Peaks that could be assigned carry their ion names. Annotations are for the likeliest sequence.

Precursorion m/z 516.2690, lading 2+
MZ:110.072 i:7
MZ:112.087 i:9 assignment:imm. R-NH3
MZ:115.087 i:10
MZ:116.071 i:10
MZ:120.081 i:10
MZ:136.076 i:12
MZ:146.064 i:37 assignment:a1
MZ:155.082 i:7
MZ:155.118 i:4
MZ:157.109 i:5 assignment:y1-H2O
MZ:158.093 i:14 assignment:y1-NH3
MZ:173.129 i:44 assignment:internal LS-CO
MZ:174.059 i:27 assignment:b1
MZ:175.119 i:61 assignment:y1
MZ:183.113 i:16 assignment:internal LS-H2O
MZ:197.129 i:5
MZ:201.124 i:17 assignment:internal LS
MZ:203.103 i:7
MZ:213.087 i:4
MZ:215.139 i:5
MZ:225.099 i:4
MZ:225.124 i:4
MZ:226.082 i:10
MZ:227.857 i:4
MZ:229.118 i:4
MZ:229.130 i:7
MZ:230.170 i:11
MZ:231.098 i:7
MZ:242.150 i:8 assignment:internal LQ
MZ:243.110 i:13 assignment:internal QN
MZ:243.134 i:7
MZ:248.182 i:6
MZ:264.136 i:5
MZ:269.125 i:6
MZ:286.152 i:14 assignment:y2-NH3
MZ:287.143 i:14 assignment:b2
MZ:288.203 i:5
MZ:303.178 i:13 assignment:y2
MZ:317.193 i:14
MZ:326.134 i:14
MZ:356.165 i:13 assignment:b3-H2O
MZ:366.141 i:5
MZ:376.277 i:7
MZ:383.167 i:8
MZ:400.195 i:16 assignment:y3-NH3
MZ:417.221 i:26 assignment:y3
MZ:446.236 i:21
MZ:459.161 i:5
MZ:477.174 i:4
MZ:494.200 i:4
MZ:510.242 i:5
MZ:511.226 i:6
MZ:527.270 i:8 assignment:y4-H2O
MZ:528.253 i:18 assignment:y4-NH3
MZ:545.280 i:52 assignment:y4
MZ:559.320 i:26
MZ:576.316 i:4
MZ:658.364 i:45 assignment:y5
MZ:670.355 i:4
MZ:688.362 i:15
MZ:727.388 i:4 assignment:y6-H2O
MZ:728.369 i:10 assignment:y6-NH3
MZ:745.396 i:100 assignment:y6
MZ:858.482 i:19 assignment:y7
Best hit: [Acetyl]-MLSLQNQR
Confidence in the match: confident
Close rivals: none
Mods: acetylation on the N-terminus | Formula: C42H74N14O14S | Calculated mass: 1030.5230 Da | Precursor error: +0.5 ppm | Matched intensity: 67% | Cleavages seen: 7 of 7 | Observed mass: 1030.523 Da | Residues the ladder does not order: none

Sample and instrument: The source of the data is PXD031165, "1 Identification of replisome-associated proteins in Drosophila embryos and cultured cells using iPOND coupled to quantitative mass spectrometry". Source species: Drosophila melanogaster. The sample: extract: iPOND streptavidin pull-down of EdU-labelled nascent chromatin; multiplexed conditions: EdU pulse and thymidine chase replicates. The proteins had been digested by trypsin. Peptide fragmentation: HCD.